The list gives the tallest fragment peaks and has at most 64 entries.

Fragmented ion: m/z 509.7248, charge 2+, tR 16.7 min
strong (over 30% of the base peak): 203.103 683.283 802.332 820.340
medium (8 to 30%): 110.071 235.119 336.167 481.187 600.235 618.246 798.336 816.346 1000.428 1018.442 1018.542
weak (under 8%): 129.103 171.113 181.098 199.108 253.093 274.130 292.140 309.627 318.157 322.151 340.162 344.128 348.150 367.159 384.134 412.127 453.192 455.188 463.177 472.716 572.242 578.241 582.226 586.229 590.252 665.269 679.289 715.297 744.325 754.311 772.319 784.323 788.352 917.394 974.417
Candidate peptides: {"TPHPMDHPS": "very strong"}
Mods: none
Formula: C43H63N13O14S
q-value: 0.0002
Protein match: PALM2-AKAP2 fusion protein (PALM2AKAP2, Q9Y2D5)
Position in protein: 250-258
Neutral mass: 1017.435 Da
Order taken from the database: P8-S9
Ion assignments: 203.10 (y2 +PS); 340.16 (y3 +H); 455.19 (y4 +D); 586.23 (y5 +M); 683.28 (y6 +P); 820.34 (y7 +H); 917.39 (y8 +P); 199.11 (b2 +TP); 336.17 (b3 +H); 679.29 (b6 +PMD); 816.35 (b7 +H); 322.15 (y3-18); 665.27 (y6-18); 802.33 (y7-18); 181.10 (b2-18); 318.16 (b3-18); 798.34 (b7-18); 171.11 (a2); 788.35 (a7); 1018.44 (parent); 235.12 (int PH); 253.09 (int DH); 344.13 (int PMD); 384.13 (int MDH); 481.19 (int HPMD); 578.24 (int PHPMD); 715.30 (int PHPMDH); 110.07 (imm H)

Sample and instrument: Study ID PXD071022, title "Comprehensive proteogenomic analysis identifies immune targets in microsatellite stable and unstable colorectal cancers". Sample: Homo sapiens. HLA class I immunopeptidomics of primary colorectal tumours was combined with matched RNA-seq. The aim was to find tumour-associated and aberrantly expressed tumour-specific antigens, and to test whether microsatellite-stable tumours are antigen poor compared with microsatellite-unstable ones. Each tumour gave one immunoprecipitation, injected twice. The sample: material: primary tumor tissue (colon); clinical group: colorectal adenocarcinoma; extract: HLA class I peptides (W6/32 immunoprecipitation). Protease: none. Spectra from Orbitrap Ascend.